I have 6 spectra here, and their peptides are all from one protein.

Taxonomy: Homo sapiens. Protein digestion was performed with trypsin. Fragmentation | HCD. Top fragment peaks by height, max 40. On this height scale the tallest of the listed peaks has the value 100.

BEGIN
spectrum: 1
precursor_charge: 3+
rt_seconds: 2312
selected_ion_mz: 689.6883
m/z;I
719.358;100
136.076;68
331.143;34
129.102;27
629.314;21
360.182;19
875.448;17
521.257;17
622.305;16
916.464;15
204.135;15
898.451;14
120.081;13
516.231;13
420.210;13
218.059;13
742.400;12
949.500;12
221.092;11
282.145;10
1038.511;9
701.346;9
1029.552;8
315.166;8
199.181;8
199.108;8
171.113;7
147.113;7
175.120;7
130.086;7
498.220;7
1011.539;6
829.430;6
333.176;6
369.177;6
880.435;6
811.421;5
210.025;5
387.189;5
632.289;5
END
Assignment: KEEELLSSIYGVPTTSEGK 0.99
Fragment ions: y(1) +K = 147.113 | y(2) +G = 204.135 | y(3) +E = 333.176 | y(4) +S = 420.210 | y(5) +T = 521.257 | y(6) +T = 622.305 | y(7) +P = 719.358 | y(7)++ = 360.182 | y(9) +GV = 875.448 | y(10) +Y = 1038.511 | b(3) +KEE = 387.189 | b(4) +E = 516.231 | b(5) +L = 629.314 | b(6) +L = 742.400 | b(7) +S = 829.430 | b(8) +S = 916.464 | b(9) +I = 1029.552 | y(1)-H2O = 129.102 | y(1)-NH3 = 130.086 | y(3)-H2O = 315.166 | y(7)-H2O = 701.346 | b(3)-H2O = 369.177 | b(4)-H2O = 498.220 | b(7)-H2O = 811.421 | b(8)-H2O = 898.451 | b(9)-H2O = 1011.539 | PT-CO internal = 171.113 | PT internal = 199.108 | YG internal = 221.092 | immonium Y = 136.076

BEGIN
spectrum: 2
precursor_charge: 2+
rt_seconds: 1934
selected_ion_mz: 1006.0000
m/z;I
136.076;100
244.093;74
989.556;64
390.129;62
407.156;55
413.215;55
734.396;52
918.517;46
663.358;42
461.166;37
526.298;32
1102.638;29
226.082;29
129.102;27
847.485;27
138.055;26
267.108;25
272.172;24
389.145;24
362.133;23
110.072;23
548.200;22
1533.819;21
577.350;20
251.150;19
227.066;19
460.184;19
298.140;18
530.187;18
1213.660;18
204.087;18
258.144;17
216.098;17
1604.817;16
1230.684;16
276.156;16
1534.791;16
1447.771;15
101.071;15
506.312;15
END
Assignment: QDYASSEQLAAIAHLHEK 0.99
Fragment ions: y(2) +EK = 276.156 | y(3) +H = 413.215 | y(4) +L = 526.298 | y(5) +H = 663.358 | y(6) +A = 734.396 | y(7) +I = 847.485 | y(8) +A = 918.517 | y(9) +A = 989.556 | y(10) +L = 1102.638 | b(2) +QD = 244.093 | b(3) +Y = 407.156 | y(1)-H2O = 129.102 | y(2)-H2O = 258.144 | y(11)-NH3 = 1213.660 | b(2)-H2O = 226.082 | b(2)-NH3 = 227.066 | b(3)-H2O = 389.145 | b(3)-NH3 = 390.129 | b(4)-H2O = 460.184 | b(4)-NH3 = 461.166 | b(5)-NH3 = 548.200 | a(1) = 101.071 | a(2) = 216.098 | HL internal = 251.150 | HE internal = 267.108 | immonium H = 110.072 | immonium Y = 136.076

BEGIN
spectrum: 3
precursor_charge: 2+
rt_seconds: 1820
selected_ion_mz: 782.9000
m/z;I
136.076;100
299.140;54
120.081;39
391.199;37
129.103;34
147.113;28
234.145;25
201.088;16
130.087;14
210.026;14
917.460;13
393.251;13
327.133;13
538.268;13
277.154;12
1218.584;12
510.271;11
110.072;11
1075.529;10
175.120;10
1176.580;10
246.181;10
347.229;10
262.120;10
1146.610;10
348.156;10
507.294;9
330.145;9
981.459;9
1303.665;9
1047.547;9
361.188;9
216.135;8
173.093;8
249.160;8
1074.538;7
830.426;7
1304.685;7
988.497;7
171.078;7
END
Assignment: EAFAVLDRGDGSISK 0.99
Fragment ions: y(1) +K = 147.113 | y(2) +S = 234.145 | y(3) +I = 347.229 | y(10) = 1047.547 | y(11) +V = 1146.610 | b(2) +EA = 201.088 | b(3) +F = 348.156 | b(10) = 1074.538 | b(12) +GS = 1218.584 | y(1)-H2O = 129.103 | y(1)-NH3 = 130.087 | y(2)-H2O = 216.135 | b(3)-H2O = 330.145 | a(2) = 173.093 | immonium F = 120.081

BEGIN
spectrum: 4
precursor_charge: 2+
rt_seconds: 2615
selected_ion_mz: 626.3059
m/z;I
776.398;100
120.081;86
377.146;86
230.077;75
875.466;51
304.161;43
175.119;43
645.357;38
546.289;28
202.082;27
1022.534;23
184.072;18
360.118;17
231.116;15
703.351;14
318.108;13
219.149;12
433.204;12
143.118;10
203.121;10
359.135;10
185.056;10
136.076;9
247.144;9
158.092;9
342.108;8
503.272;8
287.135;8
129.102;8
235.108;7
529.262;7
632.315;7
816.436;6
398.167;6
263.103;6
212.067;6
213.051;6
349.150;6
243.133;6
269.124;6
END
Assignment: NDFVMVLEER 0.99
Fragment ions: y(1) +R = 175.119 | y(2) +E = 304.161 | y(3) +E = 433.204 | y(4) +L = 546.289 | y(5) +V = 645.357 | y(6) +M = 776.398 | y(7) +V = 875.466 | y(8) +F = 1022.534 | b(2) +ND = 230.077 | b(3) +F = 377.146 | y(1)-NH3 = 158.092 | y(2)-NH3 = 287.135 | y(4)-NH3 = 529.262 | b(2)-H2O = 212.067 | b(2)-NH3 = 213.051 | b(3)-H2O = 359.135 | b(3)-NH3 = 360.118 | a(2) = 202.082 | a(3) = 349.150 | VM-CO internal = 203.121 | FV-CO internal = 219.149 | VM internal = 231.116 | DF-CO internal = 235.108 | LE internal = 243.133 | FV internal = 247.144 | DF internal = 263.103 | immonium F = 120.081

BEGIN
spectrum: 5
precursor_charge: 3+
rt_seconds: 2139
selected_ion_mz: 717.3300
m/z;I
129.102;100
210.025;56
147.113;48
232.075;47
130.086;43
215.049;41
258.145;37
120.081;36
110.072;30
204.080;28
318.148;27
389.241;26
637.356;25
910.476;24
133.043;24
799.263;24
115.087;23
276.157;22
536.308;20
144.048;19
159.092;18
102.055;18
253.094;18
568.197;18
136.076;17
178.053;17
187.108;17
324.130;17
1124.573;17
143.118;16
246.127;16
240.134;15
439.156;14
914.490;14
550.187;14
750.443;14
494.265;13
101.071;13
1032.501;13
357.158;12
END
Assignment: AC[+57.0215]EDAHDVKDVC[+57.0215]LTFLEK 0.90
Fragment ions: y(1) +K = 147.113 | y(2) +E = 276.157 | y(3) +L = 389.241 | y(4) +F = 536.308 | y(5) +T = 637.356 | y(6) +L = 750.443 | y(7) +C[+57.0215] = 910.476 | y(9) +DV = 1124.573 | b(2) +AC[+57.0215] = 232.075 | b(7) = 799.263 | y(1)-H2O = 129.102 | y(1)-NH3 = 130.086 | y(2)-H2O = 258.145 | a(2) = 204.080 | HD internal = 253.094 | DAH internal = 324.130 | DAHD internal = 439.156 | immonium E = 102.055 | immonium H = 110.072 | immonium F = 120.081 | immonium C(cam) = 133.043

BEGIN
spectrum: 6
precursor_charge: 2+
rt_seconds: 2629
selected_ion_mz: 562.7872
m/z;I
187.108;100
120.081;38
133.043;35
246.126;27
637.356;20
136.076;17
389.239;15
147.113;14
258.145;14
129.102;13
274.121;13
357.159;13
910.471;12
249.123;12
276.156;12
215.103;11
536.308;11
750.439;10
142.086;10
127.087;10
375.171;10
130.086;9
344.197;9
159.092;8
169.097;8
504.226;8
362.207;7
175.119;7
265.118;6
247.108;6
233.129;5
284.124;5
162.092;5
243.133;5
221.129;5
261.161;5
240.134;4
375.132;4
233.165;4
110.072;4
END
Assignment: DVC[+57.0215]LTFLEK 0.99
Fragment ions: y(1) +K = 147.113 | y(2) +E = 276.156 | y(3) +L = 389.239 | y(4) +F = 536.308 | y(5) +T = 637.356 | y(6) +L = 750.439 | y(7) +C[+57.0215] = 910.471 | b(2) +DV = 215.103 | b(3) +C[+57.0215] = 375.132 | y(1)-H2O = 129.102 | y(1)-NH3 = 130.086 | y(2)-H2O = 258.145 | a(2) = 187.108 | TF-CO internal = 221.129 | FL-CO internal = 233.165 | LE internal = 243.133 | C[+57.0215]L-CO internal = 246.126 | TF internal = 249.123 | FL internal = 261.161 | C[+57.0215]L internal = 274.121 | LTF-H2O internal = 344.197 | C[+57.0215]LT-H2O internal = 357.159 | LTF internal = 362.207 | C[+57.0215]LT internal = 375.171 | immonium F = 120.081 | immonium C(cam) = 133.043

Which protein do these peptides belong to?
Ankyrin repeat and EF-hand domain-containing protein 1 (ANKEF1, Q9NU02).

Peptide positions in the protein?
ACEDAHDVKDVCLTFLEK (156-173), DVCLTFLEK (165-173), EAFAVLDRGDGSISK (342-356), NDFVMVLEER (357-366), QDYASSEQLAAIAHLHEK (367-384), KEEELLSSIYGVPTTSEGK (676-694).

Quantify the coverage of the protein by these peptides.
80 of 776 residues (10%).